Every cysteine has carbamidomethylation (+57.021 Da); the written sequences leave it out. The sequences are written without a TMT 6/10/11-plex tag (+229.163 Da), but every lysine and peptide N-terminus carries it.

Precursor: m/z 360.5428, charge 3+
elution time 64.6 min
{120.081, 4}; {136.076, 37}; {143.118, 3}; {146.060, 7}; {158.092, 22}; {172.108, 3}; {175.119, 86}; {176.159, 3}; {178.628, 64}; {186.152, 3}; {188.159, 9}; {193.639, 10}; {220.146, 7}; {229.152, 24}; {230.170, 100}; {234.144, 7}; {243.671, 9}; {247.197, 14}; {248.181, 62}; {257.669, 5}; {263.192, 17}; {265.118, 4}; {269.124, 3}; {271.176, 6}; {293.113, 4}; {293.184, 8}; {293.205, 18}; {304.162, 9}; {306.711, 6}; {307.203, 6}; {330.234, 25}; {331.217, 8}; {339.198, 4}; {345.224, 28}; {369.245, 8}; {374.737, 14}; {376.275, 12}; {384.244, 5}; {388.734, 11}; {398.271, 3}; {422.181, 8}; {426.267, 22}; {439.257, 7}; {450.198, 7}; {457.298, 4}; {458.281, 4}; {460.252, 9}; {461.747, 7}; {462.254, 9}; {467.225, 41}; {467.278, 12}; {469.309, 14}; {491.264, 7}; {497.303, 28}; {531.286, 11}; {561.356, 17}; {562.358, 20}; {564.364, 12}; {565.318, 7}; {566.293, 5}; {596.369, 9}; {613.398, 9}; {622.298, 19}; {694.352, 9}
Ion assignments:
ion	m/z
immonium Y	136.076
y1-NH3+	158.092
y1+	175.119
b1++	193.639
cleaved tag	230.170
b3++	257.669
y2+	304.162
b4++	307.203
b5++	388.734
b2-NH3+	426.267
y3-NH3+	450.198
y3+	467.225
b3-NH3+	497.303
y4+	566.293
b4-NH3+	596.369
b4+	613.398
y6+	694.352
Likeliest peptide: RGAVYER
Est. probability: 0.98
Alternative assignments: nothing close
Modified residues: only the fixed ones
Intensity explained: 43%
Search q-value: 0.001
Source protein: Kinetochore protein Nuf2 (NUF2, Q9BZD4)
Position in protein: 384-390
Organism: Homo sapiens
Neutral mass: 1078.607 Da

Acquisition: The biological source of the sample is Homo sapiens. Conditions of this sample: material: lung tissue; clinical group: never-smoker lung adenocarcinoma without EGFR or ALK alteration; extract: tryptic peptides, high-pH reversed-phase fraction, global proteome; fraction: 1. Peptides were produced with trypsin as the protease. MS2 spectra: HCD, acquired on Q Exactive.